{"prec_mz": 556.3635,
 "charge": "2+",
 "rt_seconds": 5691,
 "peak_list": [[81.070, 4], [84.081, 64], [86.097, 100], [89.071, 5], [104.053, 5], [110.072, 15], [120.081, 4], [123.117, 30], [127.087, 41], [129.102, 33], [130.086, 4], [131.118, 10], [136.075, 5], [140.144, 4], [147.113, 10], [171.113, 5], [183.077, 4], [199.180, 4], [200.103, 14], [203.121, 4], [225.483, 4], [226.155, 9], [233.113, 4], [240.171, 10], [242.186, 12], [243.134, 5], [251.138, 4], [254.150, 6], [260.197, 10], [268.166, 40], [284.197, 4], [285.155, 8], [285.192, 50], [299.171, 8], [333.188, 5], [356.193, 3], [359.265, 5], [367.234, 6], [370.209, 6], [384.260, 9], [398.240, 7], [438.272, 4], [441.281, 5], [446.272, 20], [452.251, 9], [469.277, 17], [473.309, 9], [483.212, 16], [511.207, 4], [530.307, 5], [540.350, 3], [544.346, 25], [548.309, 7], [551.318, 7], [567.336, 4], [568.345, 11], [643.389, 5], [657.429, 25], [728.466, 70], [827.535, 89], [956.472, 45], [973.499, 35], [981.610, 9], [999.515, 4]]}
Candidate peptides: {"LK[Carbamyl]VAIANVLK": "90%"}
Modifications: carbamylation on K2
Elemental formula: C51H94N14O13
Calculated monoisotopic mass: 1110.7125 Da
Precursor error: -0.0 ppm
Intensity explained: 61%
Assignments: 84.081 is K-NH3 immonium; 86.097 is L/I immonium; 129.102 is y1-H2O; 130.086 is y1-NH3; 147.113 is y1; 171.113 is VA internal; 242.186 is y2-H2O; 260.197 is y2; 268.166 is b2-NH3; 284.197 is VAI internal; 285.155 is ANV internal; 285.192 is b2; 299.171 is IAN internal; 359.265 is y3; 367.234 is b3-NH3; 370.209 is AIAN internal; 384.260 is b3; 398.240 is IANV internal; 438.272 is b4-NH3; 473.309 is y4; 544.346 is y5; 657.429 is y6; 728.466 is y7; 827.535 is y8; 981.610 is y9-NH3

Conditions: The digest was prepared with trypsin. Fragmentation: HCD; instrument: Q Exactive HF.